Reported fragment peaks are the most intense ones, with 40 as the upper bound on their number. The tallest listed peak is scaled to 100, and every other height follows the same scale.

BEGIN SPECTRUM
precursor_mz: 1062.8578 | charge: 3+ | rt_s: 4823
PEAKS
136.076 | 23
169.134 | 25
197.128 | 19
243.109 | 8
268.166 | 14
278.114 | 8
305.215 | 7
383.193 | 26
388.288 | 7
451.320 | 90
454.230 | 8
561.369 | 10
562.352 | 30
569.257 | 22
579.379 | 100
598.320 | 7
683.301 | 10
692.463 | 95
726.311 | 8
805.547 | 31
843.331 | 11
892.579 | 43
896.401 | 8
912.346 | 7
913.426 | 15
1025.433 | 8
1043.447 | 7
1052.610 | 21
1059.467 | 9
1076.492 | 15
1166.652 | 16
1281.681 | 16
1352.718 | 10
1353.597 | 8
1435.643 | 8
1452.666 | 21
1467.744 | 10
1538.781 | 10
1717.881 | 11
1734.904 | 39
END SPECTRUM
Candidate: LLNQEEGEYYNVPVADADNC[+57.0215]SLLQK[+304.2071] (99%)
Modified residues: carbamidomethylation on C20 and a TMTpro tag on K25
Molecular formula: C132[13C]7H217N33[15N]2O48S
Monoisotopic mass: 3185.5511 Da
Matched intensity: 93%
Organism: Rattus norvegicus
Interpreted peaks: 579.379 y2, 692.463 y3, 451.320 y1, 892.579 y5, 1734.904 y13, 805.547 y4, 562.352 y2-17, 383.193 PVAD internal, 169.134 VP-28 internal, 136.076 imm(Y), 569.257 PVADAD internal, 1452.666 b12, 1052.610 y6, 197.128 VP internal, 1166.652 y7, 1281.681 y8, 913.426 b8, 1076.492 b9, 268.166 PVA internal, 1717.881 y13-17, 1467.744 y10, 1538.781 y11, 561.369 y2-18, 1352.718 y9, 1059.467 b9-17, 243.109 NQ internal, 454.230 PVADA internal, 1353.597 b11, 278.114 YN internal, 1435.643 b12-17, 896.401 b8-17, 598.320 b5, 305.215 cleaved tag

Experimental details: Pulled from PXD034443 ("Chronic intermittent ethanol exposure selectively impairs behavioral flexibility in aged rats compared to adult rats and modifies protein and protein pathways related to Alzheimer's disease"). Sample from Rattus norvegicus. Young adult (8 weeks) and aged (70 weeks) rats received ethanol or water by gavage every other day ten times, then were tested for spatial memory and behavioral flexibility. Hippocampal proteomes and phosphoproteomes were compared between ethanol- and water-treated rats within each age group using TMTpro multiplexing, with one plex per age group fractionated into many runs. Sample details: material: hippocampus; time: young adult (8 weeks old at start); tmt mix: ethanol gavage and water gavage rats; fraction: 14. Peptides were generated by digestion with trypsin. Instrument used: Q Exactive HF.